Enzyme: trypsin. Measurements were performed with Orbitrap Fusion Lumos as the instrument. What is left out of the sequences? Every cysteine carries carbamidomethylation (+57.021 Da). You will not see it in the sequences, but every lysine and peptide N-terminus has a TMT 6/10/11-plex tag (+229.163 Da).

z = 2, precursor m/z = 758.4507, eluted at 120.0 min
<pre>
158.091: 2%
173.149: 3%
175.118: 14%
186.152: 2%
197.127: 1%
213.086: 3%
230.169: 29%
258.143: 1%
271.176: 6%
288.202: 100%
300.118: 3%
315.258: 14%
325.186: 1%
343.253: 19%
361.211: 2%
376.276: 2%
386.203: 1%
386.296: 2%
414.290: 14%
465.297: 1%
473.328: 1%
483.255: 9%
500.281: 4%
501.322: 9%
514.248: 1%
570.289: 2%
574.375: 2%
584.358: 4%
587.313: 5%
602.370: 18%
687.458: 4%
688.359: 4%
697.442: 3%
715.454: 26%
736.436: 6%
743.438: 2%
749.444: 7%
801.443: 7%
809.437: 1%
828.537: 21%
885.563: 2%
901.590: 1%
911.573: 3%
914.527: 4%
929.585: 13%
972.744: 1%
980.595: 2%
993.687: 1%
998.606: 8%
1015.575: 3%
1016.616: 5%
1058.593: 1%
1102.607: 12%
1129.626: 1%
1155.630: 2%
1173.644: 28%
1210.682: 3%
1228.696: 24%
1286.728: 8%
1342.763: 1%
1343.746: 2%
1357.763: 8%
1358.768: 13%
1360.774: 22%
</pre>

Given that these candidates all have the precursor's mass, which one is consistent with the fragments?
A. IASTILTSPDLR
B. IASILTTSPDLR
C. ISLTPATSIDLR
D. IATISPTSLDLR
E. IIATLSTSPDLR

Best fit: A

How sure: firm
Fragment annotation: y1 (175.118), y2 (288.202), y4 (500.281), y5 (587.313), y6 (688.359), y7 (801.443), y8 (914.527), y9 (1015.575), y10 (1102.607), y11 (1173.644), b1 (343.253), b2 (414.290), b3 (501.322), b4 (602.370), b5 (715.454), b6 (828.537), b7 (929.585), b8 (1016.616), b10 (1228.696), y1-NH3 (158.091), y2-NH3 (271.176), y3-NH3 (386.203), y4-NH3 (483.255), y5-NH3 (570.289), y11-H2O (1155.630), b4-H2O (584.358), b5-H2O (697.442), b7-H2O (911.573), b8-H2O (998.606), b10-H2O (1210.682), a1 (315.258), a2 (386.296), a3 (473.328), a4 (574.375), a5 (687.458), a7 (901.590), parent-H2O 2+ (749.444), int. PD (213.086), int. SPD (300.118), cleaved tag (230.169)